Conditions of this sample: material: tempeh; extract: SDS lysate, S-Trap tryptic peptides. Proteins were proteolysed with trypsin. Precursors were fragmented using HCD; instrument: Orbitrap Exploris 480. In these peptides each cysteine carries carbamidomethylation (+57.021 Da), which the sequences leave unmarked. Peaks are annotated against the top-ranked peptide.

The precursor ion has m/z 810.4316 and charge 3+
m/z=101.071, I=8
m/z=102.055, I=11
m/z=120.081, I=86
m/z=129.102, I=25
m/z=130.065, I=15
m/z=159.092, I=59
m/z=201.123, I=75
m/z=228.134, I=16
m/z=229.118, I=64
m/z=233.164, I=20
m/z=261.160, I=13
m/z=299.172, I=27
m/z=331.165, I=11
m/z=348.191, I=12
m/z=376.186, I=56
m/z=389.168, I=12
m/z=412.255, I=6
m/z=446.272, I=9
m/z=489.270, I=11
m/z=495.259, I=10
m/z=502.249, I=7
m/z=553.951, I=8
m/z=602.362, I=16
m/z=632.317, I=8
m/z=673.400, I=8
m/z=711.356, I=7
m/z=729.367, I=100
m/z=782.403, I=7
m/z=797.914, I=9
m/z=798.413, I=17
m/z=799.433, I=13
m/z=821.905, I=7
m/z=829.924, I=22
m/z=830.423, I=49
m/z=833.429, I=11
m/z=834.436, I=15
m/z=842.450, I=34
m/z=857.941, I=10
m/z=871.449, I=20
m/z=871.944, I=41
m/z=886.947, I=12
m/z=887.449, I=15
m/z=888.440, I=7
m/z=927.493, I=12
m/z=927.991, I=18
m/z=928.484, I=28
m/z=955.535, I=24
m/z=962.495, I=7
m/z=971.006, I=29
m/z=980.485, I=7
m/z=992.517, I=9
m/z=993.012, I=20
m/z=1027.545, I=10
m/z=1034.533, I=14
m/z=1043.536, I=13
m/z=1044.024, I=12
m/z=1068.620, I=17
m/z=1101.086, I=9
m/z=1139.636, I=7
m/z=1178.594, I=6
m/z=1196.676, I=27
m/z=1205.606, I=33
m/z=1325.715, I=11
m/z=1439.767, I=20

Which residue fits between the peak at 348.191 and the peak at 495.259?
Taking the difference yields 147.068, in agreement with phenylalanine (F), residue mass 147.068.

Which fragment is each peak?
y3 348.191
y4 495.259
y5 632.317
y6 729.367
y7 842.450
y8 955.535
y9 1068.620
y11 1196.676
y12 1325.715
y13 1439.767
y15++ 834.436
y17++ 927.493
y18++ 971.006
y19++ 1027.545
y20++ 1101.086
b2 229.118
b3 376.186
b4 489.270
y1-H2O 129.102
y3-NH3 331.165
y6-H2O 711.356
y18-NH3++ 962.495
a2 201.123
int IN 228.134
int IF-CO 233.164
int IF 261.160
int SSVD 389.168
imm E 102.055
imm F 120.081
y17++ isotope 927.991
y17++ 2nd isotope 928.484

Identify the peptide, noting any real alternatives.
DIFLSSVDINEGALLLPHFNSK
How sure: confident

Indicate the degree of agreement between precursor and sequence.
Computed m/z 810.4286, giving +3.8 ppm error.

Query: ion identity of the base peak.
m/z: 729.367 | Ion: y6 | Description: the last 6 residues (PHFNSK), charge 1+

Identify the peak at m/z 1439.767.
m/z 1439.767 = y13; the last 13 residues (NEGALLLPHFNSK), charge 1+.